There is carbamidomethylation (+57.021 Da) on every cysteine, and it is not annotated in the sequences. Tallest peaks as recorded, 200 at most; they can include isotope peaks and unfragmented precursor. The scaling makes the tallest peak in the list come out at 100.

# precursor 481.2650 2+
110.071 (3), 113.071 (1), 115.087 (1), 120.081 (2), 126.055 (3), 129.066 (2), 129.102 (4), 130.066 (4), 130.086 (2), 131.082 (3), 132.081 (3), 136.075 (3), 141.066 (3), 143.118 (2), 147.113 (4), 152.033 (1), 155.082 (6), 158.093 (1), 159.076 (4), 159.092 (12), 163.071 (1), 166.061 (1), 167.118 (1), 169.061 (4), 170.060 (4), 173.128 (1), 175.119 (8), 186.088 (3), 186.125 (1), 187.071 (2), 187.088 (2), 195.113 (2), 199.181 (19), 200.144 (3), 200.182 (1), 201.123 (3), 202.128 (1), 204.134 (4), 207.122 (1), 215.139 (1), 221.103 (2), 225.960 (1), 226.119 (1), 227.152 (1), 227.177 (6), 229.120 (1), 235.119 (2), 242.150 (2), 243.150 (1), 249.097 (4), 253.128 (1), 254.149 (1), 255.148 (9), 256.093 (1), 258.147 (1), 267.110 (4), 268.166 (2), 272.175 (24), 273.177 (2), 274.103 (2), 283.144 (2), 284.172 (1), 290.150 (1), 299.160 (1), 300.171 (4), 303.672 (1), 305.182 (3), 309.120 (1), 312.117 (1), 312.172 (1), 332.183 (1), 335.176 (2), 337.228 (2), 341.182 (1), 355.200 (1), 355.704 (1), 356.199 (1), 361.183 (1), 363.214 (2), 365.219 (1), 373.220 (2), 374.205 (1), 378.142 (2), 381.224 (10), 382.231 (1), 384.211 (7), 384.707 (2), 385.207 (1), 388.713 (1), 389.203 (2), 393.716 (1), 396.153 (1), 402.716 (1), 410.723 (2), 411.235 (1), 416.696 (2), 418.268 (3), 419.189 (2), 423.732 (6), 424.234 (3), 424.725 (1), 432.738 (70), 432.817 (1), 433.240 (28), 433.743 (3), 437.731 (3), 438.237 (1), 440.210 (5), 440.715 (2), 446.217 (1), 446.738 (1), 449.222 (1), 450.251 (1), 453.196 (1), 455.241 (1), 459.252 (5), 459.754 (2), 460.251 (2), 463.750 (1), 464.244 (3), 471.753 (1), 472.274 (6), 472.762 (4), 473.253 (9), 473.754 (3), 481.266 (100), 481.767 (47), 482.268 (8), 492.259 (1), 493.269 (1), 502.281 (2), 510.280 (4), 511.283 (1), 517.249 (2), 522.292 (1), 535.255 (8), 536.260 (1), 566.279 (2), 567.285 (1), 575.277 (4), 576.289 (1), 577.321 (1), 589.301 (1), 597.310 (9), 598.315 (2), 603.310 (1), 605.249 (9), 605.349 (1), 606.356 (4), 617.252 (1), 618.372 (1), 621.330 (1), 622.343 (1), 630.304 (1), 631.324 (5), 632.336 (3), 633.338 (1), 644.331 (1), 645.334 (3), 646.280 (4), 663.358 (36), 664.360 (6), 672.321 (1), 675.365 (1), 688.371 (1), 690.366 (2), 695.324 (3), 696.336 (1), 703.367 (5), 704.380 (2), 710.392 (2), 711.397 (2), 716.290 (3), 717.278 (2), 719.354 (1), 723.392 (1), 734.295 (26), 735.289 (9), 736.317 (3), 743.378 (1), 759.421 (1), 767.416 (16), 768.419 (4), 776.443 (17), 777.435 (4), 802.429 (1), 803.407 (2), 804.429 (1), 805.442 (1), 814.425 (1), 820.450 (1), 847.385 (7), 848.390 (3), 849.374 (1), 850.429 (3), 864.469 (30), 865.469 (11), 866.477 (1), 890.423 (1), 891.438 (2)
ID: PPGLSHTPR (secure)
Modified residues: none | Elemental formula: C42H68N14O12 | Theoretical neutral mass: 960.5141 Da | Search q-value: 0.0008 | Observed mass: 960.515 Da | Specificity: one end was not made by the enzyme
Marked peaks:
mz,ion
110.071,Imm-H
158.093,y1-17
167.118,a2
175.119,y1
195.113,b2
255.148,y2-17
258.147,int(GLS)
268.166,int(PGL)
272.175,y2
273.177,y2 isotope
290.150,y5-18(2+)
299.160,y5(2+)
355.200,int(PGLS)
355.704,y6(2+)
365.219,b4
373.220,y3
384.211,y7(2+)
423.732,y8-18(2+)
424.234,y8-18(2+) isotope
432.738,y8(2+)
433.240,y8(2+) isotope
433.743,y8(2+) 2nd isotope
481.266,parent(2+)
481.767,parent(2+) isotope
482.268,parent(2+) 2nd isotope
492.259,int(PGLSH)
510.280,y4
511.283,y4 isotope
597.310,y5
598.315,y5 isotope
710.392,y6
711.397,y6 isotope
767.416,y7
768.419,y7 isotope
864.469,y8
865.469,y8 isotope
866.477,y8 2nd isotope

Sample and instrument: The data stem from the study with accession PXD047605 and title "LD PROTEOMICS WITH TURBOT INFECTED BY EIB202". Species of origin: Scophthalmus maximus. The digestion used trypsin. MS instrument: Q Exactive HF | fragmentation: HCD.